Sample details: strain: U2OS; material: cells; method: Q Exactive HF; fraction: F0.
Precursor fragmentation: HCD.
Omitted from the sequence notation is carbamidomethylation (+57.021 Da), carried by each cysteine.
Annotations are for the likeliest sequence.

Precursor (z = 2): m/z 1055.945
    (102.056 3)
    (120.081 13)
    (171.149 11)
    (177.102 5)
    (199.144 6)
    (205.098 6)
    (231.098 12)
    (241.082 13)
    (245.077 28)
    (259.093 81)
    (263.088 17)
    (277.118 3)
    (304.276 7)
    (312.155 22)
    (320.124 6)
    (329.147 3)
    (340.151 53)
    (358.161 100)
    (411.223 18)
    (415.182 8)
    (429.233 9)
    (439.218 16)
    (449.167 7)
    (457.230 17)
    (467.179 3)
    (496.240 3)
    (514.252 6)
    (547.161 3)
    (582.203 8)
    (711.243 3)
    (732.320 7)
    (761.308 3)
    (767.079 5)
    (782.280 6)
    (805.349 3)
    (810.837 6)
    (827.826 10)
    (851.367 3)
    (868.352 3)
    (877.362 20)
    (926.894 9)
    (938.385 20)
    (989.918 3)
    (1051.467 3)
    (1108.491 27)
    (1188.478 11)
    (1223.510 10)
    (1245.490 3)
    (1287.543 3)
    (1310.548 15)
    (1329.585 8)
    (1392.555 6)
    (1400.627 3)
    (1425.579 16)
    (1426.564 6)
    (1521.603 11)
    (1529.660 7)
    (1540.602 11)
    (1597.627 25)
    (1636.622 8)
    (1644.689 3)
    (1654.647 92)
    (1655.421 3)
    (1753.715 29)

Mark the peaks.
y2 at 263.088, y4 at 467.179, y5 at 582.203, y6 at 711.243, y7 at 782.280, y8 at 938.385, y9 at 1051.467, y10 at 1108.491, y11 at 1223.510, y12 at 1310.548, y13 at 1425.579, y14 at 1540.602, y15 at 1597.627, y16 at 1654.647, y16(2+) at 827.826, y17 at 1753.715, y17(2+) at 877.362, y18(2+) at 926.894, b2 at 259.093, b3 at 358.161, b4 at 457.230, b5 at 514.252, b13 at 1329.585, b14 at 1400.627, b15 at 1529.660, b16 at 1644.689, b17(2+) at 851.367, y2-H2O at 245.077, y4-H2O at 449.167, y16-H2O at 1636.622, y17-H2O(2+) at 868.352, b2-H2O at 241.082, b3-H2O at 340.151, b4-H2O at 439.218, b5-H2O at 496.240, a1 at 102.056, a2 at 231.098, a4 at 429.233, internal VV-CO at 171.149, internal GF-CO at 177.102, internal VV at 199.144, internal GF at 205.098, internal FE at 277.118, internal DGF at 320.124, internal VGGD at 329.147, immonium F at 120.081

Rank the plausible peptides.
{"EEVVGGDDSDGLRAEDGFED": "99%"}

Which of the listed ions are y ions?
y2, y4, y5, y6, y7, y8, y9, y10, y11, y12, y13, y14, y15, y16, y17 and y18.

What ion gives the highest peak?
m/z 358.161, ion b3, the first 3 residues (EEV), charge 1+.

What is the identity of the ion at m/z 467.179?
m/z 467.179 is due to y4, that is, the last 4 residues (GFED), charge 1+.

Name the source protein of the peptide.
Transcriptional repressor protein YY1 (YY1, P25490), residues 110 to 129.